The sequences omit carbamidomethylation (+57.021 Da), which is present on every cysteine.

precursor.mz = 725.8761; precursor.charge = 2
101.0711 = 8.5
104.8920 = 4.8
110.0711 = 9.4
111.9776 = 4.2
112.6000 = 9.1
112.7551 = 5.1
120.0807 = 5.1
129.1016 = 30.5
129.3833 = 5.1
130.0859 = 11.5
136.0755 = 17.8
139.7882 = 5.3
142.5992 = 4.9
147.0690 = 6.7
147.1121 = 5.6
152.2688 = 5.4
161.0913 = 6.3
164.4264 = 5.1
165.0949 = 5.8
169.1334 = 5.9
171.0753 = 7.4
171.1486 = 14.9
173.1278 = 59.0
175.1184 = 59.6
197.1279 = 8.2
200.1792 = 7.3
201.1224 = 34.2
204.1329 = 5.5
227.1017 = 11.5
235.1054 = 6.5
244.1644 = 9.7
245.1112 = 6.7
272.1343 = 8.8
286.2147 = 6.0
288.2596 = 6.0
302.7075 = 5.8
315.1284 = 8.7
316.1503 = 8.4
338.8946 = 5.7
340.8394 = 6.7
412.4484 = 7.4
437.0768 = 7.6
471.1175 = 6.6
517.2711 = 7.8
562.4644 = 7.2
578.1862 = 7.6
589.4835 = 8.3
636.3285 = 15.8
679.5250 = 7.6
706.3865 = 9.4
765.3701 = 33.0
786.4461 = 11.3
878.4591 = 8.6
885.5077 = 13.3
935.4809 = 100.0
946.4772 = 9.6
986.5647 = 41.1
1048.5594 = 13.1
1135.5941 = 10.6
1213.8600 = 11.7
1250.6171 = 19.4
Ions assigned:
175.1184	y1
636.3285	y6
765.3701	y7
878.4591	y8
935.4809	y9
1048.5594	y10
1135.5941	y11
1250.6171	y12
201.1224	b2
316.1503	b3
173.1278	a2
Assignment: TVDSLGIESSSLSR
Certainty: 0.90
Calculated mass: 1449.7311 Da; Cleavages seen: 8 of 13; Species: Schistosoma mansoni; Stretches of unproven order: T1-V2, S9-S13

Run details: Species: Schistosoma mansoni. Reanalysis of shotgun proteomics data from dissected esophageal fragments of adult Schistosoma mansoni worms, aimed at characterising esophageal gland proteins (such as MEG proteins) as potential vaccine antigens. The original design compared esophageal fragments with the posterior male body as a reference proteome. Sample conditions: material: esophageal fragment of adult worm; time: adult, 45 days after mouse infection. Protease used: trypsin. Note that the instrument was Q Exactive HF.